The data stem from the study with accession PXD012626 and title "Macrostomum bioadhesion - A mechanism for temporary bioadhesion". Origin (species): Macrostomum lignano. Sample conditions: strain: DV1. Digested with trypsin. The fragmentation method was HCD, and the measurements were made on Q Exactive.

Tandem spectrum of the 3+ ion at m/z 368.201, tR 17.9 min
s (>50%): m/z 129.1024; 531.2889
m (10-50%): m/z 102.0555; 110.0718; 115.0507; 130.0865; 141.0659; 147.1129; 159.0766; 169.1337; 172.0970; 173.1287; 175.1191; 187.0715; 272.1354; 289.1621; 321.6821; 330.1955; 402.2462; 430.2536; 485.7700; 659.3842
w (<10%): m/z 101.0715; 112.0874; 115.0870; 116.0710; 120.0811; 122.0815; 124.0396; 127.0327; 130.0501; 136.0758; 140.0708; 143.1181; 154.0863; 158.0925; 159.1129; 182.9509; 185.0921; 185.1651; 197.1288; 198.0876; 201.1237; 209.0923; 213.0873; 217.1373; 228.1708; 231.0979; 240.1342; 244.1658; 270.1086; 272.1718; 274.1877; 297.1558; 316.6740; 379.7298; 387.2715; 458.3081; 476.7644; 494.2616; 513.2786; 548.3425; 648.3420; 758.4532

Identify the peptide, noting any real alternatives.
GGETVKEINR, probability 0.99

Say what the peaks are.
m/z 102.0555: immonium E
m/z 112.0874: immonium R-NH3
m/z 115.0507: b2
m/z 158.0925: y1-NH3
m/z 175.1191: y1
m/z 272.1354: y2-NH3
m/z 289.1621: y2
m/z 321.6821: y5-NH3++
m/z 330.1955: y5++
m/z 379.7298: y6++
m/z 402.2462: y3
m/z 430.2536: y7++
m/z 485.7700: y8-H2O++
m/z 513.2786: y4-H2O
m/z 531.2889: y4
m/z 659.3842: y5
m/z 758.4532: y6

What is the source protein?
KH domain-containing protein (A0A1I8I9T4), residues 425 to 434; number of other genes with the same peptide: 3.

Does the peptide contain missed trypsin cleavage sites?
After K6; 1 in total.

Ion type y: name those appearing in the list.
y1, y2, y3, y4, y5, y6 and y7.